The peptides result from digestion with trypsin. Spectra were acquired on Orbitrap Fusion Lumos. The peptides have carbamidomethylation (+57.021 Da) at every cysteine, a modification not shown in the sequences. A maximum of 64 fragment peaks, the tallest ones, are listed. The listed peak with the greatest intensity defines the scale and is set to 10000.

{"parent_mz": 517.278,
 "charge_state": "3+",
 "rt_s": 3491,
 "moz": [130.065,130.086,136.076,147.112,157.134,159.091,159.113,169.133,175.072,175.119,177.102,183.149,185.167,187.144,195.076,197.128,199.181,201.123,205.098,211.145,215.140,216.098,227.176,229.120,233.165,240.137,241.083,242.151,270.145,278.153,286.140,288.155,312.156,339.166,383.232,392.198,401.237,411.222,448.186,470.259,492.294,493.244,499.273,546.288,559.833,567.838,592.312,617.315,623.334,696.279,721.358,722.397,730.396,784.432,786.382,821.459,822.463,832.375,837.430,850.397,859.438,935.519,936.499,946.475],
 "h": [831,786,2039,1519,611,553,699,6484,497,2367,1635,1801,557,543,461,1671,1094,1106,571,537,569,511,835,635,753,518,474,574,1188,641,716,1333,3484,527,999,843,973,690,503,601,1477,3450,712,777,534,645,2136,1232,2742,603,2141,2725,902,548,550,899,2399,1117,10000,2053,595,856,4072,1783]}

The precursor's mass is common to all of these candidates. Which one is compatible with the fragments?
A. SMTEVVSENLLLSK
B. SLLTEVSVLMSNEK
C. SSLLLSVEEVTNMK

C - SSLLLSVEEVTNMK.

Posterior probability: 0.99
Peak identities: y1 147.112; y2 278.153; y3 392.198; y4 493.244; y5 592.312; y6 721.358; y7 850.397; b2 175.072; b3 288.155; b4 401.237; y1-NH3 130.086; b3-H2O 270.145; b4-H2O 383.232